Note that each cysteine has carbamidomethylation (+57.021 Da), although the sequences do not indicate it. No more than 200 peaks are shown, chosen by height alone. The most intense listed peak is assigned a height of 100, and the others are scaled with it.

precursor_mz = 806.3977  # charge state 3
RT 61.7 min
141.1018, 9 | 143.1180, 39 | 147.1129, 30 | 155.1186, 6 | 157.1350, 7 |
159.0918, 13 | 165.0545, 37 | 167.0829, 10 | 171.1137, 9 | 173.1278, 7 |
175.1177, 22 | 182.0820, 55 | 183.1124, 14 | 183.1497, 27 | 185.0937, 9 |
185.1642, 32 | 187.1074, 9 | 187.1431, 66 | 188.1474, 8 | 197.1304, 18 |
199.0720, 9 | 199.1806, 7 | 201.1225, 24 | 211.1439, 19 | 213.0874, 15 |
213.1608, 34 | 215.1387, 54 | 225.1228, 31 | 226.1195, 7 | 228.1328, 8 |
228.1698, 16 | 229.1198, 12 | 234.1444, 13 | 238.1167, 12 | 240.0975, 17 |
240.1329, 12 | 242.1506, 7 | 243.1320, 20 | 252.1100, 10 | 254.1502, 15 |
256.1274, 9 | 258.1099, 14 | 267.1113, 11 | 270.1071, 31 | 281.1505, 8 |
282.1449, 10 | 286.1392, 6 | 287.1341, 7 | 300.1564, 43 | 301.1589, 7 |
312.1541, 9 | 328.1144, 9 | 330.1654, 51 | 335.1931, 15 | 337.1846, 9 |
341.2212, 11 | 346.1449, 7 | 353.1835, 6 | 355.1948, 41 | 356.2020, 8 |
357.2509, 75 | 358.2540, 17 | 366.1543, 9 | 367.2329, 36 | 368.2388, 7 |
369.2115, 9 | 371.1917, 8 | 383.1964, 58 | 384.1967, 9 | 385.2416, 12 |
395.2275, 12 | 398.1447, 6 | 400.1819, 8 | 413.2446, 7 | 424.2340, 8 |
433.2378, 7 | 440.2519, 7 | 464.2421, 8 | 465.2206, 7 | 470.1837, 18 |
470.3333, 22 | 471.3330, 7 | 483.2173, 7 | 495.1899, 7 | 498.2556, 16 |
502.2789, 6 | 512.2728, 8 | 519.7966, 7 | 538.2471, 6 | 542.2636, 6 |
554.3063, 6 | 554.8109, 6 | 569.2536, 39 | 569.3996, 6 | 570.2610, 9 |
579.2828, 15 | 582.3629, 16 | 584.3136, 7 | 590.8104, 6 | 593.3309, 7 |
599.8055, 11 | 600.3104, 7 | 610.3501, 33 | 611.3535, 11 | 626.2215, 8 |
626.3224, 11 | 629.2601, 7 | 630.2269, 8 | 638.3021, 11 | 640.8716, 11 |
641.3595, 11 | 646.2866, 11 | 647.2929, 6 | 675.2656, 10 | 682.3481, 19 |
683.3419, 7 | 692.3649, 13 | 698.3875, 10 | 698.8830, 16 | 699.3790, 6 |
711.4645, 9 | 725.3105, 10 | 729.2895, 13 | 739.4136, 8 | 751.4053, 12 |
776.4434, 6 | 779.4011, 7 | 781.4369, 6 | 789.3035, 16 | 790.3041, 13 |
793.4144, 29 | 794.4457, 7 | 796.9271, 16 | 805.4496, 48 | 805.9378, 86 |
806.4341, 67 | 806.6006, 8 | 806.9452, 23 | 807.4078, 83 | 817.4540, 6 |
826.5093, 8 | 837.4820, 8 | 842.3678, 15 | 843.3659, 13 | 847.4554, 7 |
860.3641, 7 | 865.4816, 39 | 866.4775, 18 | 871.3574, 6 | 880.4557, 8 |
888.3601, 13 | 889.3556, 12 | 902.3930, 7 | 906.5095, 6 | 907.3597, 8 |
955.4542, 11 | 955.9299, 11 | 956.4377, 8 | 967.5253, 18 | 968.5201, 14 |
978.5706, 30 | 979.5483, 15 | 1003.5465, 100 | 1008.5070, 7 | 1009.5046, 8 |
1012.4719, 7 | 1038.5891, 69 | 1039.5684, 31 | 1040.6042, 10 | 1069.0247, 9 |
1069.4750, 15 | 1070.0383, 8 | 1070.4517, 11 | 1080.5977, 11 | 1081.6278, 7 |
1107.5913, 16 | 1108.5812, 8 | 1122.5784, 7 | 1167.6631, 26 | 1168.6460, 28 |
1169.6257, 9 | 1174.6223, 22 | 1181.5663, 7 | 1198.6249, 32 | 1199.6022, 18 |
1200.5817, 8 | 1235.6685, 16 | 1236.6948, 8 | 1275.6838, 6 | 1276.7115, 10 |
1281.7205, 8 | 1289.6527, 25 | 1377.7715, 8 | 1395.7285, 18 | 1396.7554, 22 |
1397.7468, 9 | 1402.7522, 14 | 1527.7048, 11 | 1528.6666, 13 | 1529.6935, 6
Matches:
1) KVPDGLPSALEQLYMEHNNVY (prob. 85%)
Mods: none
Elemental formula: C108H165N27O34S
Explained intensity: 13%
Neutral mass: 2416.171 Da
Marked peaks: y1 at 182.08, b9 at 865.48, b6 at 610.35, b10 at 978.57, b2-NH3 at 211.14, b9 iso1 at 866.48, a6 at 582.36, b11 at 1107.59, b12 at 1235.67, b2 at 228.17, y7-H2O at 888.36, y7-H2O iso1 at 889.36, b5-H2O++ at 240.13, b6 iso1 at 611.35, y5 at 646.29, b19++ at 1069.02, b9-H2O++ at 424.23, y2 at 281.15, a9 at 837.48, b4 at 440.25, y5-NH3 at 629.26, b8 at 794.45, b9-H2O at 847.46, b9++ at 433.24, b6-NH3 at 593.33, y5 iso1 at 647.29, b11++ at 554.31, b8-H2O at 776.44, b11++ iso1 at 554.81

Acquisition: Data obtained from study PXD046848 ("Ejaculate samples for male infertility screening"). This sample is of Homo sapiens origin. Conditions of this sample: material: whole ejaculate; clinical group: healthy normozoospermic fertile. Proteins were cut into peptides with trypsin. Instrument = Q Exactive HF.